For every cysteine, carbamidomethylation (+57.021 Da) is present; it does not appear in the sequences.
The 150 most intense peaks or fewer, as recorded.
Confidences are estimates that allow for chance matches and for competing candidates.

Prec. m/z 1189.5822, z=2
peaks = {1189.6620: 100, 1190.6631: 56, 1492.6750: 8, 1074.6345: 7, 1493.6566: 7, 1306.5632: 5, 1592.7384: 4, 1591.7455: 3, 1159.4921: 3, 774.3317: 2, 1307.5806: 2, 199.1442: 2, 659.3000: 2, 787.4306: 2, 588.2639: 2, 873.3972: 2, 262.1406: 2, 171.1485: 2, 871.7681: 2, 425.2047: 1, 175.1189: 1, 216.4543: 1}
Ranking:
  VVITGM(ox)GLVSVFGNDVDAYYDK (almost certain, 99%)
PTMs: oxidation on M6; Chemical formula: C107H164N24O35S; Theoretical neutral mass: 2377.1512 Da; Mass error: -0.6 ppm; Cleavages seen: 11 of 21; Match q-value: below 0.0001; Measured neutral mass: 2377.150 Da; Order taken from the database: I3-L8, S10-V11, G13-D15, D21-K22
Annotation:
- 262.1406: y2
- 425.2047: y3
- 588.2639: y4
- 659.3000: y5
- 774.3317: y6
- 873.3972: y7
- 1159.4921: y10
- 1306.5632: y11
- 1492.6750: y13
- 1591.7455: y14
- 199.1442: b2
- 787.4306: b8
- 171.1485: a2
- 1592.7384: y14 isotope

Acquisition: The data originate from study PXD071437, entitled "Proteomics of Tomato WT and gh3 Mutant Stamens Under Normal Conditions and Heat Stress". The sample was obtained from Solanum lycopersicum. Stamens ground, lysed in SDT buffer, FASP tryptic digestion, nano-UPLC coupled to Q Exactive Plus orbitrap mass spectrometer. Conditions of this sample: strain: Micro-Tom; material: stamens from 10 mm floral buds. The peptides result from digestion with trypsin.